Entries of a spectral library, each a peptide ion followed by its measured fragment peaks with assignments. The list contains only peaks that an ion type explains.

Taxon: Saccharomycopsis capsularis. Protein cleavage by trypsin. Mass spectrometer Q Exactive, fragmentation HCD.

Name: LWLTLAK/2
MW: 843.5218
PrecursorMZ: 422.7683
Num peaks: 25
129.102 464 y1-H2O
130.086 287 y1-NH3
147.112 501 y1
159.091 530 imm. W
187.144 206 int. LT-CO
197.128 183 int. LT-H2O
200.139 157 y2-H2O
215.138 301 int. LT
218.149 814 y2
272.175 890 a2
286.175 154 int. TLA
300.170 476 b2
310.211 481 int. LTL-H2O
328.222 155 int. LTL
331.233 460 y3
357.715 67 y6-NH3++
383.206 86 int. WLT-H2O
399.258 89 int. LTLA
401.217 122 int. WLT
413.761 48 precursor-H2O++
432.281 435 y4
496.289 61 b4-H2O
527.352 140 y5-H2O
545.363 999 y5
731.442 410 y6
Match probability: 0.99